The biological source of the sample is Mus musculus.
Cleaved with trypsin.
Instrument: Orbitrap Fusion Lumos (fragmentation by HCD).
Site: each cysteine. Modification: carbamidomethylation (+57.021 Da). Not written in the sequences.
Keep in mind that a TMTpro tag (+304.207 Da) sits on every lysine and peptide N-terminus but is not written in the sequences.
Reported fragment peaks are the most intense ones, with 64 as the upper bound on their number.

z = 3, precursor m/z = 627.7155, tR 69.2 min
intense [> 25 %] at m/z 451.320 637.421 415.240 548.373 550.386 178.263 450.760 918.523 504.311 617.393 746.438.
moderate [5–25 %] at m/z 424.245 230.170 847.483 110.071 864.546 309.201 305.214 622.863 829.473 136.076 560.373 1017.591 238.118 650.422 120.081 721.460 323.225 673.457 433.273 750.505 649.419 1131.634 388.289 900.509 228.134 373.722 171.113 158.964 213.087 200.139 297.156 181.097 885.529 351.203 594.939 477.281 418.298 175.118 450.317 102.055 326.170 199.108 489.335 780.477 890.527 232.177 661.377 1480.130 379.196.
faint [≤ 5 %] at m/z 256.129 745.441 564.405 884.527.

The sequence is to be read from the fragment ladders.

Given a precursor m/z of 627.7155 and a charge of 3+, the neutral mass equals 1880.125 Da.

y series, C-terminal residue first, counted from water plus a proton (19.018):
y1 451.320: +432.302 = K(+304.21)
y2 550.386: +99.066 = V
y3 637.421: +87.035 = S
y4 750.505: +113.084 = L/I
y5 864.546: +114.041 = N
MH+ - last y ion: 1016.59 = a stretch that the mass alone does not identify

For the b series, read from the N-terminus and start from a proton (1.007):
b1 433.273: +432.266 = Q with the terminal +304.21
b2 504.311: +71.038 = A
b3 617.393: +113.082 = L/I
b4 746.438: +129.045 = E
b5 847.483: +101.045 = T
b6 918.523: +71.040 = A
b7 1017.591: +99.068 = V
b8 1131.634: +114.043 = N

It matches QALETAVNLSVK, which is 1880.123 Da by calculation. The mass differences alone cannot distinguish L from I.

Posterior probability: 99%
Ion assignments: 451.320 y1, 550.386 y2, 637.421 y3, 750.505 y4, 864.546 y5, 433.273 b1, 504.311 b2, 617.393 b3, 746.438 b4, 847.483 b5, 918.523 b6, 1017.591 b7, 1131.634 b8, 829.473 b5-H2O, 900.509 b6-H2O, 890.527 a6, 171.113 internal AV, 200.139 internal NL-CO, 228.134 internal NL, 102.055 E immonium, 305.214 intact tag